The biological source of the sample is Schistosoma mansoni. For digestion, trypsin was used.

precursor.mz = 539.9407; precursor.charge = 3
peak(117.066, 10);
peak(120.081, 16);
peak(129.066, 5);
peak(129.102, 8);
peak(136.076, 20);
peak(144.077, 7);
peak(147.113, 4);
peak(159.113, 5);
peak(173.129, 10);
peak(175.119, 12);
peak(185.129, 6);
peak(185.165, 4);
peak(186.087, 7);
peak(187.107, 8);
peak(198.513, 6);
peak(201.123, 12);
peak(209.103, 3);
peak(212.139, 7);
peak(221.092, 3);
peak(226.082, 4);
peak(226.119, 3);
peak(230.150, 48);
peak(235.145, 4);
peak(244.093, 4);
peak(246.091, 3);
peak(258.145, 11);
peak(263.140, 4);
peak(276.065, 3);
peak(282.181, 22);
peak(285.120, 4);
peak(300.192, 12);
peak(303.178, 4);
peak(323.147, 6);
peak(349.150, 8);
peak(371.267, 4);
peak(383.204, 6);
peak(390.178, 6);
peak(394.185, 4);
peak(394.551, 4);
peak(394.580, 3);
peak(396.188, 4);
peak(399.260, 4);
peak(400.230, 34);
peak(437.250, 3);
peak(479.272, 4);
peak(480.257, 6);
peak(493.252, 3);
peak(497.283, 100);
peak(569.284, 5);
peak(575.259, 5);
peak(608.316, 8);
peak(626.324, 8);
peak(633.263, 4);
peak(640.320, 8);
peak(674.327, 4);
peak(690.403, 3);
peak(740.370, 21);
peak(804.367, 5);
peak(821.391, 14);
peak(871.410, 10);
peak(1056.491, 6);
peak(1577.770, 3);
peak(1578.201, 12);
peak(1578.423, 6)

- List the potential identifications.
  1) VSLVYGQMNEPPGAR	99%

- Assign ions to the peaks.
  y(5) = 497.283, y(4) = 400.230, b(3)-H2O = 282.181, y(7) = 740.370, immonium Y = 136.076, b(3) = 300.192, y(1) = 175.119, internal SL = 201.123, internal SL-CO = 173.129, y(8) = 871.410, b(2) = 187.107, y(6) = 626.324, internal YGQ = 349.150, y(6)-H2O = 608.316, internal GQ = 186.087, y(10) = 1056.491, y(4)-NH3 = 383.204, y(5)-NH3 = 480.257, internal GA = 129.066, a(2) = 159.113, internal NE = 244.093, internal NE-H2O = 226.082, internal VY = 263.140, y(3) = 303.178, b(4) = 399.260, internal VY-CO = 235.145, a(4) = 371.267, internal YG = 221.092, internal MN = 246.091, internal PGA = 226.119

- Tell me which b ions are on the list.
  b2, b3 and b4.

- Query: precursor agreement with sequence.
  m/z (calc) = 539.9400; error = +1.4 ppm.

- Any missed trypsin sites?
  The peptide contains none.

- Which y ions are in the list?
  y1, y3, y4, y5, y6, y7, y8 and y10.